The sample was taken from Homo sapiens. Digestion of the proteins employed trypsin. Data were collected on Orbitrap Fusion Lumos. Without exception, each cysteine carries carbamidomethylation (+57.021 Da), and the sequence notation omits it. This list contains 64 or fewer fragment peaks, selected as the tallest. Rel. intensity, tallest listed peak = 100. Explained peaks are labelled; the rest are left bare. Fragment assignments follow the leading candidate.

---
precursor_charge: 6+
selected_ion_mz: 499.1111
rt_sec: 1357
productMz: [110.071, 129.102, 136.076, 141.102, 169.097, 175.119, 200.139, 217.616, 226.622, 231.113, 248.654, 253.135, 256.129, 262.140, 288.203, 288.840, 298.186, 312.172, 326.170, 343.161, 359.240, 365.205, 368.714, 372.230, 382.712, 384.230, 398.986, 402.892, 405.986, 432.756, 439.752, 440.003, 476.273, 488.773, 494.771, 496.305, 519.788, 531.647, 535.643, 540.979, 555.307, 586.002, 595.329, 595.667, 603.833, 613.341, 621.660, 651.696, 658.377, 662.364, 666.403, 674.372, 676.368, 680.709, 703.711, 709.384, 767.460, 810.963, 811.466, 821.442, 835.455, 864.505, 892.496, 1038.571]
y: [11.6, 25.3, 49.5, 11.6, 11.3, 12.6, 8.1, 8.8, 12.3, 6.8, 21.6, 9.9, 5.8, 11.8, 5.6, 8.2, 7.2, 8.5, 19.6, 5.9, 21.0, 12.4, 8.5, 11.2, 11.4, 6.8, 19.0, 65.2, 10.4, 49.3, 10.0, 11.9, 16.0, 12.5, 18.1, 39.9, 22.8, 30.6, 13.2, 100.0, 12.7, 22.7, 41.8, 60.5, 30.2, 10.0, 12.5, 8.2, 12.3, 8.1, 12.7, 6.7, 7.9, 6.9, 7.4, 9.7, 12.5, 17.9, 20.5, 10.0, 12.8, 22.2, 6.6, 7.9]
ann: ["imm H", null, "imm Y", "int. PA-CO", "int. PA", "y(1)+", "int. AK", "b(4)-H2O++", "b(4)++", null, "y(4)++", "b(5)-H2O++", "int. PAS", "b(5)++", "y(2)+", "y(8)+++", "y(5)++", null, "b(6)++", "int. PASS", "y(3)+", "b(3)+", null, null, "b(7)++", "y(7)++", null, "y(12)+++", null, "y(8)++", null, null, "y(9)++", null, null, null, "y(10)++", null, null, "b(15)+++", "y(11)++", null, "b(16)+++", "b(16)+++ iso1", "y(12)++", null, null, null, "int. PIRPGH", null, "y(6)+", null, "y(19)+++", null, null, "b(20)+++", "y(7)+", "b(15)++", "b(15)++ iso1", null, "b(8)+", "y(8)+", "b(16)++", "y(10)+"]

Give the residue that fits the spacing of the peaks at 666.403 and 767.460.
The observed gap, 101.057, agrees with the residue mass of threonine (T), 101.048.

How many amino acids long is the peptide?
28 residues in total.

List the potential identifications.
1) RAHSAQIAKPIRPGHYPASSPTAVHAIR (0.99)

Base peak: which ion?
m/z 540.979 = b(15)+++; the first 15 residues (RAHSAQIAKPIRPGH), charge 3+.

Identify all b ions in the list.
b3, b4, b5, b6, b7, b8, b15, b16 and b20.